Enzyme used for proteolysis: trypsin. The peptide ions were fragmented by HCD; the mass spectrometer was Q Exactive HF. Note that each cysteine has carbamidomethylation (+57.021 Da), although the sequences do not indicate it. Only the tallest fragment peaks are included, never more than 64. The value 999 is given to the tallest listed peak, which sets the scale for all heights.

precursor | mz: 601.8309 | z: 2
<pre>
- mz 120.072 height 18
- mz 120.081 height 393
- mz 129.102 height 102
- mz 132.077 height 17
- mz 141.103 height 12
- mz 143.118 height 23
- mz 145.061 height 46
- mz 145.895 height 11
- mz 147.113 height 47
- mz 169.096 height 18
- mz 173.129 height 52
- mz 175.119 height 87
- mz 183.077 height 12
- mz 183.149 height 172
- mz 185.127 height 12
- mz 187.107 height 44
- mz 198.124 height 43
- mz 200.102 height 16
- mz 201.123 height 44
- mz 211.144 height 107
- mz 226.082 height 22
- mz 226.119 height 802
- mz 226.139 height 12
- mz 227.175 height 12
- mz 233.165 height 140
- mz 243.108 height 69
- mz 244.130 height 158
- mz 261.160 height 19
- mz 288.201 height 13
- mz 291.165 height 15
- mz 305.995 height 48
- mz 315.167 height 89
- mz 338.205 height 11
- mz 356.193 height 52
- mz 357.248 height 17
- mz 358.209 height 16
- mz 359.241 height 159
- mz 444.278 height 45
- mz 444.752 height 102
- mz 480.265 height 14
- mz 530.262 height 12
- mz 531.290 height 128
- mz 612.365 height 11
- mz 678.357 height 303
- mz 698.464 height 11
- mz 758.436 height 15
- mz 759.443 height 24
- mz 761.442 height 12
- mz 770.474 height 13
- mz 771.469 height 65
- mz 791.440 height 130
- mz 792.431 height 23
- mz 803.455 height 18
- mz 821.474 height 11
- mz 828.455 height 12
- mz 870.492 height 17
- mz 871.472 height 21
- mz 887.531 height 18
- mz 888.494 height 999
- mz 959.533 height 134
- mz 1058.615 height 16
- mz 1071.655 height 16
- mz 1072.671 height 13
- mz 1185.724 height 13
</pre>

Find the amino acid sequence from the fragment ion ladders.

Neutral mass 1201.647 Da (precursor m/z 601.8309, 2+).

y series, C-terminal residue first, counted from water plus a proton (19.018):
y1 175.119: +156.101 = R
y2 288.201: +113.082 = L/I
y3 359.241: +71.040 = A
y5 531.290: +172.049 = perhaps D + G (order unknown)
y6 678.357: +147.067 = F
y7 791.440: +113.083 = L/I
y8 888.494: +97.054 = P
y9 959.533: +71.039 = A
MH+ minus the last y ion: 243.12 = perhaps D + K, or R + S (order unknown)

From the N-terminus, the b series, with one proton (1.007) as its origin:
b? 145.061: +144.054 = perhaps G + S (order unknown)
b? 244.130: +99.069 = V
b? 315.167: +71.037 = A

Partial sequence: [144.054]VAPLF[172.049]ALR. Mass does not tell L from I, so L stands for either.

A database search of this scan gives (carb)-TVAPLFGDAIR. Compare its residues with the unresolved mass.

- (carb)-T: calculated 144.053, observed 144.054
- GD: calculated 172.048, observed 172.049
Its calculated mass is 1201.646 Da, and the precursor gives 1201.647.

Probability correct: 0.90
Fragment matches:
175.119: y1
288.201: y2
359.241: y3
531.290: y5
678.357: y6
791.440: y7
888.494: y8
444.752: y8^2
959.533: y9
480.265: y9^2
145.061: b1
244.130: b2
315.167: b3
870.492: y8-H2O
871.472: y8-NH3
226.119: b2-H2O
141.103: internal AP-CO
169.096: internal AP
183.149: internal PL-CO
185.127: internal AI
211.144: internal PL
233.165: internal LF-CO
261.160: internal LF
530.262: internal PLFGD
120.081: imm. F